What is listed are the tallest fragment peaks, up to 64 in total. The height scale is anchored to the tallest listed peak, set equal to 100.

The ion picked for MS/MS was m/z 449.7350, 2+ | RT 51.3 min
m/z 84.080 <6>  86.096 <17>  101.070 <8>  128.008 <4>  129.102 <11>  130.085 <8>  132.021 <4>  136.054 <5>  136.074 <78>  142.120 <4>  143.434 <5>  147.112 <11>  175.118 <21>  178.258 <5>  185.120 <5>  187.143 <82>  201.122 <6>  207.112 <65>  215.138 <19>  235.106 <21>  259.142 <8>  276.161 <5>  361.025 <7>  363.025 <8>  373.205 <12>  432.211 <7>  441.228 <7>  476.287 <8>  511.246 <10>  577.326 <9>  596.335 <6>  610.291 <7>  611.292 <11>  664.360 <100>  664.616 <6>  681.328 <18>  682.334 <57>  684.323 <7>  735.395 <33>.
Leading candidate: YASTSLTR
Confidence in the match: firm
Mods: none
Monoisotopic mass: 897.4556 Da
Error: -0.2 ppm
Cleavages seen: 6 of 7
Measured neutral mass: 897.455 Da
Residues the ladder does not order: S5-L6
Labelled peaks:
  175.118 y1
  276.161 y2
  476.287 y4
  577.326 y5
  664.360 y6
  735.395 y7
  235.106 b2
  259.142 y2-NH3
  207.112 a2
  187.143 internal-LT-CO
  201.122 internal-SL
  215.138 internal-LT
  86.096 immonium L/I
  136.074 immonium Y

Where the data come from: Conditions of this sample: organism: Saccharomyces cerevisiae. The digesting enzyme was trypsin. Acquired with HCD fragmentation.